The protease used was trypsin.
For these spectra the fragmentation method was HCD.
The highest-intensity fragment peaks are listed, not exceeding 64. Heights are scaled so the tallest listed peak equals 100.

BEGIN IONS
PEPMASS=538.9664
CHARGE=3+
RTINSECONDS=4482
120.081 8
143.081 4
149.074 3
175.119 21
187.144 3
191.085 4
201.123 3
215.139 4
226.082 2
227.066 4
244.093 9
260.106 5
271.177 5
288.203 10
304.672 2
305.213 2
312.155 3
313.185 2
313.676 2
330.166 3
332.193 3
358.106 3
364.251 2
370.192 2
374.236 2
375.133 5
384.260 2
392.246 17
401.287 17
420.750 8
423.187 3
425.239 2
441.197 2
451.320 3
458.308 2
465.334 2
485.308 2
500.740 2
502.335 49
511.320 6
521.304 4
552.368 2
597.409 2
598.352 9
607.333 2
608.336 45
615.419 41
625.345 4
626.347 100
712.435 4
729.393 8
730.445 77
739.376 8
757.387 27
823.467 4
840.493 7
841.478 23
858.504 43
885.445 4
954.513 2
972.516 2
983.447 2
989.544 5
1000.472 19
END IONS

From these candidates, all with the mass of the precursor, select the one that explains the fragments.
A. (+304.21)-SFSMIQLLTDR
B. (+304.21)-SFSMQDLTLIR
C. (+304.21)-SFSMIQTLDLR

The peptide is (+304.21)-SFSMQDLTLIR (B). Series b and y, matched ions: 6 for A, 13 for B and 7 for C.

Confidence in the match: near certain, 99%
Labelled peaks:
120.08	immonium F
175.12	y1
187.14	int LT-CO
215.14	int LT
244.09	int QD
260.11	int MQ
271.18	y2-NH3
288.20	y2
305.21	whole tag
312.16	int DLT-H2O
330.17	int DLT
364.25	a1
375.13	int MQD
384.26	y3-NH3
392.25	b1
401.29	y3
420.75	y7-H2O^2
485.31	y4-NH3
502.34	y4
511.32	a2
521.30	b2-H2O
597.41	y5-H2O
598.35	a3
608.34	b3-H2O
615.42	y5
626.35	b3
712.44	y6-H2O
729.39	a4
730.45	y6
739.38	b4-H2O
757.39	b4
840.49	y7-H2O
841.48	y7-NH3
858.50	y7
885.45	b5
972.52	y8-NH3
983.45	b6-NH3
989.54	y8
1000.47	b6